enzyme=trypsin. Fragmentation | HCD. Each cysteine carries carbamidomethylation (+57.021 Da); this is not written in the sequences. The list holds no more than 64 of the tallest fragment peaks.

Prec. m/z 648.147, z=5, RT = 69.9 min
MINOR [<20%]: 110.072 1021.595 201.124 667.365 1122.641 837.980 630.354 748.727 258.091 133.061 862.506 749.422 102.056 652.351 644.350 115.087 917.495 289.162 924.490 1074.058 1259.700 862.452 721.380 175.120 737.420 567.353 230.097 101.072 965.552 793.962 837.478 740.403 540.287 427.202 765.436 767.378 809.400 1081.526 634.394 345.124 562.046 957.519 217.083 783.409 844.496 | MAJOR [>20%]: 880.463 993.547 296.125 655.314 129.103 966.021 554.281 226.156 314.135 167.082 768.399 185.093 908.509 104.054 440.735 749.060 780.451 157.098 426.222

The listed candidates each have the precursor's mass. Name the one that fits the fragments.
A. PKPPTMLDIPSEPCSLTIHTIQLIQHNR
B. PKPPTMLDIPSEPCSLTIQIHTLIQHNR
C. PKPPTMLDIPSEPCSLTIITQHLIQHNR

A
The b and y ions that match come to 26 for A, 23 for B and 23 for C.

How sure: secure
Annotated peaks: 880.46 b8+; 993.55 b9+; 296.13 internal PSE-H2O; 655.31 internal PPTMLD; 966.02 y16++; 554.28 y4+; 226.16 b2+; 314.14 internal PSE; 167.08 internal PS-H2O; 185.09 internal PS; 908.51 y7+; 104.05 imm M; 440.74 b8++; 749.06 y19+++ 13C; 780.45 y6+; 157.10 internal PS-CO; 426.22 y3+; 110.07 imm H; 1021.60 y8+; 201.12 internal SL; 667.37 y5+; 1122.64 y9+; 837.98 y14++ 13C; 630.35 y10++; 748.73 y19+++; 258.09 internal PC; 102.06 imm E; 652.35 b6+; 644.35 y16+++; 917.50 y15++; 289.16 y2+; 1074.06 y18++; 1259.70 y10+; 862.45 y22+++; 175.12 y1+; 737.42 y12++; 230.10 internal PC-CO; 101.07 imm Q; 965.55 a9+; 793.96 y13++; 837.48 y14++; 540.29 internal PPTML; 427.20 internal PPTM; 765.44 b7+; 345.12 internal PCS; 217.08 internal SE